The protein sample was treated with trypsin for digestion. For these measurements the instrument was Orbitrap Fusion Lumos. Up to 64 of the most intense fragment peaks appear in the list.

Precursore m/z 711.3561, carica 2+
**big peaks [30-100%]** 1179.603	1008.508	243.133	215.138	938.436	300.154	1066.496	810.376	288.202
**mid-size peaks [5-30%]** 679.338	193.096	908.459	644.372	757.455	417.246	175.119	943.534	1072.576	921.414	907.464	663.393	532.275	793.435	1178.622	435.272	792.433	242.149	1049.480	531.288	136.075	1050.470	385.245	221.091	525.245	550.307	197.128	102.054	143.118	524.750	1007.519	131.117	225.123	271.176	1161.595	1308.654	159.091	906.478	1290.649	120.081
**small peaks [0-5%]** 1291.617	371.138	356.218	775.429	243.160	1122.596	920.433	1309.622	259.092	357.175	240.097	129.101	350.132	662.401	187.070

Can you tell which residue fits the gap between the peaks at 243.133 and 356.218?
For a gap of 113.085, the match is leucine or isoleucine (L/I), with residue mass 113.084.

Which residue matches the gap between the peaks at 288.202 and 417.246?
Observed 129.044, residue mass 129.043, matched to glutamate (E).

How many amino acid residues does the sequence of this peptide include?
The peptide has 11 residues.

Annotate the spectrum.
175.12	y1+ +R
288.20	y2+ +L
417.25	y3+ +E
532.28	y4+ +D
679.34	y5+ +F
810.38	y6+ +M
938.44	y7+ +Q
1066.50	y8+ +Q
243.13	b2+ +LE
356.22	b3+ +I
271.18	y2-NH3+
920.43	y7-H2O+
921.41	y7-NH3+
1049.48	y8-NH3+
524.75	y8-H2O++
525.25	y8-NH3++
225.12	b2-H2O+
215.14	a2+
242.15	internal-IQ
102.05	imm. E
120.08	imm. F

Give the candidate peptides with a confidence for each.
LEIQQMFDELR (confidence 0.99)